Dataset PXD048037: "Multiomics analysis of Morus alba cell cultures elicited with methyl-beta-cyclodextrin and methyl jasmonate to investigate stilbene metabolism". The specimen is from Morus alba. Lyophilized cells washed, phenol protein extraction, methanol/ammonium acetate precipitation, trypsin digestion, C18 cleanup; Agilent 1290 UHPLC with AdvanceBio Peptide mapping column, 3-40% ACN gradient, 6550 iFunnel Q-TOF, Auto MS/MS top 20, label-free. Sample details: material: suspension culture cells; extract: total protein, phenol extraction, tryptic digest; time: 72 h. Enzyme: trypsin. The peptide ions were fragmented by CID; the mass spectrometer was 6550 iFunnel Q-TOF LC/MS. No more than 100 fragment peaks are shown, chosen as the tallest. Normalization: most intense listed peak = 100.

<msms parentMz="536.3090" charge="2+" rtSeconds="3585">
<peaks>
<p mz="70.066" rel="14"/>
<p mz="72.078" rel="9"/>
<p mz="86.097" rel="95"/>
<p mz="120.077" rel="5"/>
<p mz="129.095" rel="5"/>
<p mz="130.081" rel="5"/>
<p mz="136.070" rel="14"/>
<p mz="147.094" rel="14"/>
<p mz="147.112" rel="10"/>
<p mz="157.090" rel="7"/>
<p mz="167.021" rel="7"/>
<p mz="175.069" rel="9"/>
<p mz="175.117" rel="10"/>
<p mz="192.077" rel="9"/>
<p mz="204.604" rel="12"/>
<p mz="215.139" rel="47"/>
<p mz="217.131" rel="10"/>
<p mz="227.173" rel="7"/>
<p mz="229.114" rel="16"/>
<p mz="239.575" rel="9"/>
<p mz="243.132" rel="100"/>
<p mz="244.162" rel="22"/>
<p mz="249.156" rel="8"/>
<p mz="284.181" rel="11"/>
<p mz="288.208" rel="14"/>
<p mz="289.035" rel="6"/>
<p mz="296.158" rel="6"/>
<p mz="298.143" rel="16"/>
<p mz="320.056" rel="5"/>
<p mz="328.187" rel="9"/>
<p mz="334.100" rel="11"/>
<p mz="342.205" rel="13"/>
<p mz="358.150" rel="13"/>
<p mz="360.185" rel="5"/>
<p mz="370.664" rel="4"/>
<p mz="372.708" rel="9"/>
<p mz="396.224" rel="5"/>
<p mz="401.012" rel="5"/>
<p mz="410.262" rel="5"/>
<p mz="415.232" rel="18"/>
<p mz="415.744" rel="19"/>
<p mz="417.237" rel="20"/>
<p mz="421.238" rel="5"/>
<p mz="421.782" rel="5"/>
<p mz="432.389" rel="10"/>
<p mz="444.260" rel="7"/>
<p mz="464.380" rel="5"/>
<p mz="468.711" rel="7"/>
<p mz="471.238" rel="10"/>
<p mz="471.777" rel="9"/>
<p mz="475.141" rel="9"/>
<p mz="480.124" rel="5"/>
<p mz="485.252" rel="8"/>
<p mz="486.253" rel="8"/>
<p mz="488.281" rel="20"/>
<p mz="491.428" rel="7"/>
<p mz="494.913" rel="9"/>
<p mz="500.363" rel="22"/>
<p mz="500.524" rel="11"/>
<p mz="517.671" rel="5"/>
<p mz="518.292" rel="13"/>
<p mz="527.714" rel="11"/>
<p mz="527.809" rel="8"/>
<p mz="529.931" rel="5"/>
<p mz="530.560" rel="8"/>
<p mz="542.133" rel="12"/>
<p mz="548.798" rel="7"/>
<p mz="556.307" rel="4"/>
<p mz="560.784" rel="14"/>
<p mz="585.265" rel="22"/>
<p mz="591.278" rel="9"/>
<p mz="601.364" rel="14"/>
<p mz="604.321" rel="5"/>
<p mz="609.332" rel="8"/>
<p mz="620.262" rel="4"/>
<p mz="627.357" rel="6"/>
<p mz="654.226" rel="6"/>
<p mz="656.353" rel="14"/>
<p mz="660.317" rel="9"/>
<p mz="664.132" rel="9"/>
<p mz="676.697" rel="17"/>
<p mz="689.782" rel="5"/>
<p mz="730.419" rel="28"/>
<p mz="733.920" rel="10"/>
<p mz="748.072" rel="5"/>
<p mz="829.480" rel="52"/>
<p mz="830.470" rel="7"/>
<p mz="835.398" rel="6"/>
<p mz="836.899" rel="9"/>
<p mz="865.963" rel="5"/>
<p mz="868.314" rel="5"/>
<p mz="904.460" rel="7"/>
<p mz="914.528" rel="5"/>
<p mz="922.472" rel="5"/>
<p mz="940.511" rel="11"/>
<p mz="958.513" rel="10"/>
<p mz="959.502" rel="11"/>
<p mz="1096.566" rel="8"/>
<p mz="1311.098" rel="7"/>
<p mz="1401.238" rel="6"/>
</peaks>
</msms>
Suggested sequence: LEVELAELR, 0.99
PTMs: none
Chemical formula: C47H82N12O16
Error: +5.8 ppm
Matched intensity: 38%
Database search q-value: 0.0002
Measured neutral mass: 1070.603 Da
Order taken from the database: none
Peak assignments:
| m/z | ion |
|---|---|
| 175.117 | y1 |
| 288.208 | y2 |
| 417.237 | y3 |
| 488.281 | y4 |
| 601.364 | y5 |
| 730.419 | y6 |
| 829.480 | y7 |
| 958.513 | y8 |
| 243.132 | b2 |
| 342.205 | b3 |
| 471.238 | b4 |
| 940.511 | y8-H2O |
| 215.139 | a2 |
| 72.078 | immonium V |
| 86.097 | immonium L/I |